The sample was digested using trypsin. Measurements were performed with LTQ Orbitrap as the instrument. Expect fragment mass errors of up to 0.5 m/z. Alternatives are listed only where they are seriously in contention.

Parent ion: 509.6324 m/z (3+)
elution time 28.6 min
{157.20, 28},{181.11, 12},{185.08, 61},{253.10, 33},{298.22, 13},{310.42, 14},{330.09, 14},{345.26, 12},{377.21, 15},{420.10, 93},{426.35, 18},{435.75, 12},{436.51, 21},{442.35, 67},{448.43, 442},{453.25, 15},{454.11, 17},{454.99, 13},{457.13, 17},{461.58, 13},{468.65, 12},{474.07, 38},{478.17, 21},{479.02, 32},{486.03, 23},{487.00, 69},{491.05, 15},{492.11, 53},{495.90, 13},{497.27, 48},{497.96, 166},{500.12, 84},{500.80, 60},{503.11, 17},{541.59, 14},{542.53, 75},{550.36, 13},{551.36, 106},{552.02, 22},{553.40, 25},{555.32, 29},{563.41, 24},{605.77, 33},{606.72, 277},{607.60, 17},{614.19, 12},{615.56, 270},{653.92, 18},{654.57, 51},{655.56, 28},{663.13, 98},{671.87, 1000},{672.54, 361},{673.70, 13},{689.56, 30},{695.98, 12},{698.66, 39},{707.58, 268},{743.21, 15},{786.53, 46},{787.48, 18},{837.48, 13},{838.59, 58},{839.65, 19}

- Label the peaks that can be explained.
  [(157.20, "a2"), (185.08, "b2"), (420.10, "y8²⁺"), (448.43, "y12³⁺"), (487.00, "y9²⁺"), (551.36, "y10²⁺"), (553.40, "y5"), (555.32, "b5"), (606.72, "y11-H2O²⁺ or y11-NH3²⁺"), (615.56, "y11²⁺"), (654.57, "y6"), (655.56, "y6+i"), (663.13, "y12-H2O²⁺"), (671.87, "y12²⁺"), (689.56, "b6"), (707.58, "y13²⁺"), (786.53, "b7"), (787.48, "b7+i"), (838.59, "y8"), (839.65, "y8+i")]

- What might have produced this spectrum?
  LALQEK(+6.02)PSTGTLEK(+6.02) - 0.99

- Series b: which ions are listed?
  b2, b5, b6 and b7.

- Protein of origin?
  Glypican-1 (Gpc1, Q9QZF2), residues 363 to 376.

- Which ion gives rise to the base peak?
  The identity of the m/z 671.87 peak is y12²⁺: the last 12 residues (LQEKPSTGTLEK), charge 2+.

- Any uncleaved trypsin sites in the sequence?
  Missed sites: 0.